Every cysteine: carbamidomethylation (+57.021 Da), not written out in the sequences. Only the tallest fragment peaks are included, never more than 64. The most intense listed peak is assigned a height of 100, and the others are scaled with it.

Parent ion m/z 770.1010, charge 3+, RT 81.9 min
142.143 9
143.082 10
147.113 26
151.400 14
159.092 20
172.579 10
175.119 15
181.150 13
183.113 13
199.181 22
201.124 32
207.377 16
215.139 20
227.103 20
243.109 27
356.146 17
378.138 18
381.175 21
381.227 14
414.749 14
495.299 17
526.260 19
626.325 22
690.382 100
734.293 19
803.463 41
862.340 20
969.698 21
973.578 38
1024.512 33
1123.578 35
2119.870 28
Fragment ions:
y1+ +K: 147.11
y7+: 690.38
y8+ +L: 803.46
y10+ +GL: 973.58
b2+ +AA: 143.08
b7+: 626.33
b11+: 1024.51
b12+ +V: 1123.58
int TI: 215.14
int PE: 227.10
int NQ: 243.11
Suggested sequence: AALGANQPETAVLVGLLGGQSTIK (good, 90%)
Modifications: none | Calculated monoisotopic mass: 2307.2798 Da | Mass error: +0.6 ppm | Bond coverage: 8 of 23 | Peptide ends: one end was not made by the enzyme

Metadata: The biological material was derived from Madurella mycetomatis. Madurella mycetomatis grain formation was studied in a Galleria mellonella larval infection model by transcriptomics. Experimental condition: strain: MM55; material: mycelia; treatment: iron limitation; time: 7 days; medium: iron-deplete yeast nitrogen base with glucose and glutamine, pH 6.5; extract: SDS lysate, FASP tryptic digest. The digest was prepared with trypsin. Tandem mass spectra were obtained on Q Exactive by means of HCD fragmentation.